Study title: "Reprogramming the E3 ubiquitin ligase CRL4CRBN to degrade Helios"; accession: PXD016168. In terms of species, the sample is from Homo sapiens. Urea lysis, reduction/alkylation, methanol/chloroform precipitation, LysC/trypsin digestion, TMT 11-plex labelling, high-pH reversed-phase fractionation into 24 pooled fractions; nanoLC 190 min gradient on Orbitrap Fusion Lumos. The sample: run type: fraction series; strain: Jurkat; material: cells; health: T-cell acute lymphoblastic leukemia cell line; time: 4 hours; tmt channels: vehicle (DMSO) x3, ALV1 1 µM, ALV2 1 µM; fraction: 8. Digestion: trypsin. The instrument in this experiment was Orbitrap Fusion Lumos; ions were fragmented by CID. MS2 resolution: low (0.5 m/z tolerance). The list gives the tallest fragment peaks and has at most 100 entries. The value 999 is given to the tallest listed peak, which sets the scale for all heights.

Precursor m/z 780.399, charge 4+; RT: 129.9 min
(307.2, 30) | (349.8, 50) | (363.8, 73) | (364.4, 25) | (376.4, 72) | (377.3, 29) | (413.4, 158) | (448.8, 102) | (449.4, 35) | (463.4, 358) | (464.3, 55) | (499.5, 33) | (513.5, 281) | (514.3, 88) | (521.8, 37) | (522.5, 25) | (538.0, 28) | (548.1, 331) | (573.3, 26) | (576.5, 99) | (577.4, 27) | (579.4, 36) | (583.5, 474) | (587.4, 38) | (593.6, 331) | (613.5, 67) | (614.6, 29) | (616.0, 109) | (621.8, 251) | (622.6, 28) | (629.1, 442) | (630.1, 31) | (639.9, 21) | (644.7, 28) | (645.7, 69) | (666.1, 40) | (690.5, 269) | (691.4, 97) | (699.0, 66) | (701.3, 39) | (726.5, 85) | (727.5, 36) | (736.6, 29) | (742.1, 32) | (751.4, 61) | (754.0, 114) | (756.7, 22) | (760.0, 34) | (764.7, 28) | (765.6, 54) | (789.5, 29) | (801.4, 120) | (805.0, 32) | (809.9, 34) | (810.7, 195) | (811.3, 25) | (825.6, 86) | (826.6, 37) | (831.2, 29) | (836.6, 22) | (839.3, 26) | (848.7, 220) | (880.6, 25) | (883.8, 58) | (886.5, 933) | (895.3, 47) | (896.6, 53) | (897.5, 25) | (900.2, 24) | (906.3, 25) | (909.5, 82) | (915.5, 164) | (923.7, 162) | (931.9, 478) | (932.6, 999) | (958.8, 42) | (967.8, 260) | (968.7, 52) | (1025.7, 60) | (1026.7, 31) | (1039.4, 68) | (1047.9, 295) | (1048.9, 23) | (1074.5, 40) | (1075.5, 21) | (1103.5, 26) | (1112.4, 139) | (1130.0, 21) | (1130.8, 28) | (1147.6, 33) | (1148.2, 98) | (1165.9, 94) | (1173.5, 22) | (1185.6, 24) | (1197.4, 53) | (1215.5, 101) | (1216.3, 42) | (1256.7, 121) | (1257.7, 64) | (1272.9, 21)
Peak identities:
m/z 376.4: y1
m/z 413.4: b5++
m/z 448.8: b6++
m/z 463.4: y2
m/z 464.3: y2 iso1
m/z 513.5: b7++
m/z 576.5: y3
m/z 577.4: y3 iso1
m/z 593.6: b8++
m/z 613.5: b3
m/z 614.6: b3 iso1
m/z 621.8: y14+++
m/z 629.1: b9++
m/z 690.5: y4
m/z 691.4: y4 iso1
m/z 726.5: b4
m/z 727.5: b4 iso1
m/z 754.0: b17+++
m/z 789.5: y5
m/z 809.9: y12++
m/z 825.6: b5
m/z 826.6: b5 iso1
m/z 848.7: b20+++
m/z 896.6: b6
m/z 897.5: b6 iso1
m/z 923.7: b14++
m/z 931.9: y14++
m/z 967.8: y15++
m/z 1025.7: b7
m/z 1026.7: b7 iso1
m/z 1047.9: y16++ or b16-H2O++
m/z 1112.4: y17++
m/z 1165.9: b18++
m/z 1185.6: b8
m/z 1215.5: b19++
m/z 1256.7: b9
m/z 1257.7: b9 iso1
Peptide: (+229.16)-FHVIVAEC(+57.02)APFC(+57.02)QGHEM(+15.99)AVNLSK(+229.16) (confidence 99%)
Modifications: a TMT 6/10/11-plex tag on the N-terminus, carbamidomethylation on C8, carbamidomethylation on C12, oxidation on M17 and a TMT 6/10/11-plex tag on K23 | Intensity explained: 49% | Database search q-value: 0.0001 | Organism: Homo sapiens | Precursor neutral mass: 3117.567 Da | Order not shown by the fragments: F1-V3, P10-F11, C12-G14, H15-M17